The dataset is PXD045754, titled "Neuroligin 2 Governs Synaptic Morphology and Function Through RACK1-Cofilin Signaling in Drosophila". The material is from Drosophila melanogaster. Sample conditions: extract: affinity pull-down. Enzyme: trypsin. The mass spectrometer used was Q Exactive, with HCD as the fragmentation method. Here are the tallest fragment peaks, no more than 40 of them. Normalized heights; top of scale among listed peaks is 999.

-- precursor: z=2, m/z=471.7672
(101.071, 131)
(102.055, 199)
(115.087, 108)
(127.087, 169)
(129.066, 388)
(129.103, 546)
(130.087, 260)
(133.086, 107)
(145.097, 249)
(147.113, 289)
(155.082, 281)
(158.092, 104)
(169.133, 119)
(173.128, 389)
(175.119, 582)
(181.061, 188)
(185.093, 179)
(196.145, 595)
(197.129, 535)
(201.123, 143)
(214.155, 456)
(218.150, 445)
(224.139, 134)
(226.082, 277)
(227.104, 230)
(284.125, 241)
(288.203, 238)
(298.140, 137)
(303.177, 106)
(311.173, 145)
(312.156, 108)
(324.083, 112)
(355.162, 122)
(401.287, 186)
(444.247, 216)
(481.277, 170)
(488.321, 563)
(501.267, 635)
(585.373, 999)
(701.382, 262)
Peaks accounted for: 101.071 is a1, 102.055 is immonium E, 129.103 is y1-H2O, 130.087 is y1-NH3, 147.113 is y1, 201.123 is y2-NH3, 214.155 is a2, 218.150 is y2, 224.139 is b2-H2O, 284.125 is int(GPE), 298.140 is int(PEA), 311.173 is b3-H2O, 312.156 is b3-NH3, 355.162 is int(GPEA), 444.247 is y4, 481.277 is b5-H2O, 501.267 is y5, 701.382 is y7
Shortlist:
  QISLGPEAK (confidence 0.99)
Chemical formula: C41H71N11O14
Theoretical neutral mass: 941.5182 Da
Share of listed intensity explained: 41%
Bonds covered: 5 of 8
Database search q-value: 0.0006
Protein: GEO09167p1 (Nph, Q9VAC4)
Protein positions: 40-48
Organism: Drosophila melanogaster
Precursor neutral mass: 941.520 Da
Residues the ladder does not order: Q1-I2, S3-L4, P6-E7